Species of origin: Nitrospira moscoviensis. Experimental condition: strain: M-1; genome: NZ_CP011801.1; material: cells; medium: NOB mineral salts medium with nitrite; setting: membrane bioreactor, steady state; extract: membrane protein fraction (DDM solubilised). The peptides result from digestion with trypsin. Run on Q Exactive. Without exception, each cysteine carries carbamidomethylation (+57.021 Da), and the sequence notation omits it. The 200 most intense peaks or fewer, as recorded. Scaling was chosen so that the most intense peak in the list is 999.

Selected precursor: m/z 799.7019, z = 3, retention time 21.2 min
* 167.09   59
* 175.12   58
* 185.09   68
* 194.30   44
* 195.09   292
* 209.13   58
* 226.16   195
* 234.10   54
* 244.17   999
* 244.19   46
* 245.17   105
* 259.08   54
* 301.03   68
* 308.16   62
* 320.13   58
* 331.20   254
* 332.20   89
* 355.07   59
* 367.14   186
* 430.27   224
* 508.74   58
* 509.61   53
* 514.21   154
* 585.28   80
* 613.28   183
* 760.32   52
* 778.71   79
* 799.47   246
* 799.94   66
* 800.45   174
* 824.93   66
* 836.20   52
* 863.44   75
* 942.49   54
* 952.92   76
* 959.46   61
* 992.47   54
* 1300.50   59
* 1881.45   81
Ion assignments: 244.17 y2; 195.09 b2; 331.20 y3; 430.27 y4; 226.16 y2-H2O; 367.14 b4; 613.28 b6; 514.21 b5; 245.17 y2+i; 332.20 y3+i; 585.28 a6; 185.09 internal SP; 167.09 a2; 320.13 internal GDF; 234.10 b3-H2O; 760.32 b7
Ranked matches: {"HGGDFVM(ox)ATPDRIEYM(ox)DVSPK": 0.90}
Modified residues: oxidation on M7 and oxidation on M16 | Theoretical neutral mass: 2396.0777 Da | Error: +2.6 ppm | Backbone bonds with an ion: 8 of 20 | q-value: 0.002 | Source protein: DNA-directed RNA polymerase subunit beta (rpoB, A0A0K2GAJ6) | Residues: 645-665 | Taxon: Nitrospira moscoviensis